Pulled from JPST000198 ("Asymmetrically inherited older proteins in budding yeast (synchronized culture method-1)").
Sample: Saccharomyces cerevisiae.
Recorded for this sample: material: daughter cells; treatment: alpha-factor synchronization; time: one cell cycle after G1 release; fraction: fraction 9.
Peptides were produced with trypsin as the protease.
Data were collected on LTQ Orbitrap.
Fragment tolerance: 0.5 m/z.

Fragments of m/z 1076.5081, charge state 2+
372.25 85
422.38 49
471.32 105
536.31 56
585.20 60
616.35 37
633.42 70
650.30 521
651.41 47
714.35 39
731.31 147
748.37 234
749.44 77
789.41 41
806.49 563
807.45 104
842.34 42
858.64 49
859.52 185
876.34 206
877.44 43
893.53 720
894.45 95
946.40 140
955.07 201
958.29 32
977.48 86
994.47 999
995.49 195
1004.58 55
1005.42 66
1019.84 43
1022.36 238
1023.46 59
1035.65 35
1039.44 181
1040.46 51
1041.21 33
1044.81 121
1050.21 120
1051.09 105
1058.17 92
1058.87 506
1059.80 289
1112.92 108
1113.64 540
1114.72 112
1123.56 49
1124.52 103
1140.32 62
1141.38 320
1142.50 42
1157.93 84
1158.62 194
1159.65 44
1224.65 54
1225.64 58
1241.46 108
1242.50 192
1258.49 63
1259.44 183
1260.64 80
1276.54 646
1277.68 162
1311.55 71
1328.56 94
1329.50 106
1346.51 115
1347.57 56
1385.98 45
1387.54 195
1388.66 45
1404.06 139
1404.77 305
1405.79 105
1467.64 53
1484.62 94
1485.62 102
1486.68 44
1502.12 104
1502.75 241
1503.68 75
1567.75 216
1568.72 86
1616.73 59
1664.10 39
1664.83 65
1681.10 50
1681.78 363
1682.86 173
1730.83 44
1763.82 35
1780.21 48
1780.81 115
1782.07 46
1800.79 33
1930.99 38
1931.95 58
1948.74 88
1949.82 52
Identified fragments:
- y11, 1113.64
- y12 +Y, 1276.54
- y13 +Q, 1404.77
- y14 +Y, 1567.75
- y15 +N, 1681.78
- y16 +V, 1780.81
- y17++ +Q, 955.07
- b3 +NEQ, 372.25
- b4 +V, 471.32
- b5 +N, 585.20
- b6 +Y, 748.37
- b7 +Q, 876.34
- b8 +Y, 1039.44
- y15-NH3, 1664.83
- y16-NH3, 1763.82
- b6-NH3, 731.31
- b8-NH3, 1022.36
- a9, 1124.52
- a10, 1225.64
- b6 iso1, 749.44
- b7 iso1, 877.44
- b8-NH3 iso1, 1023.46
- b8 iso1, 1040.46
- y11 iso1, 1114.72
- y12 iso1, 1277.68
- y13 iso1, 1405.79
- y14 iso1, 1568.72
- y15 iso1, 1682.86
Proposed peptides: {"NEQVNYQYLTSGVNNSMGK(+6.02)": "85%"}
Modifications: a heavy SILAC label on K19; Elemental formula: C84[13C]6H140N26O33S; Calculated monoisotopic mass: 2150.9998 Da; Share of listed intensity explained: 34%; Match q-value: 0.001; From protein: NET1-associated nuclear protein 1 (NAN1, Q02931); Location: 465-483; Precursor neutral mass: 2151.002 Da